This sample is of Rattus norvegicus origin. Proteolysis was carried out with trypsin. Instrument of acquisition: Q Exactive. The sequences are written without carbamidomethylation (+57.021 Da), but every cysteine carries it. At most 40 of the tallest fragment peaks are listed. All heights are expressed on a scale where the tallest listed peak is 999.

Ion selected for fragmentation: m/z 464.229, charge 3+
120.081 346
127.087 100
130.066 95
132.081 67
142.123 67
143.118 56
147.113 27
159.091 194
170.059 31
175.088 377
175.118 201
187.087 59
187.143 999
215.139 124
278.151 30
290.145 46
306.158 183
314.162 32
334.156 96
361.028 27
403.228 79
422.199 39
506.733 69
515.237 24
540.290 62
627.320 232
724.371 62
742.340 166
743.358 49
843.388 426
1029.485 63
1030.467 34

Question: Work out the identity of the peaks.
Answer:
175.12 → y1
290.15 → y2
403.23 → y3
540.29 → y4
627.32 → y5
314.16 → y5^2
742.34 → y6
843.39 → y7
422.20 → y7^2
1029.49 → y8
515.24 → y8^2
215.14 → b2
506.73 → y8-NH3^2
187.14 → a2
306.16 → int(FW-CO)
334.16 → int(FW)
120.08 → F immonium
159.09 → W immonium

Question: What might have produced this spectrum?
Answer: TIFWTDSHLDR
Chance of being right: 0.99

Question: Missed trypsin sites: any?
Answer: The peptide contains none.

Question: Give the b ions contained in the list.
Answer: b2.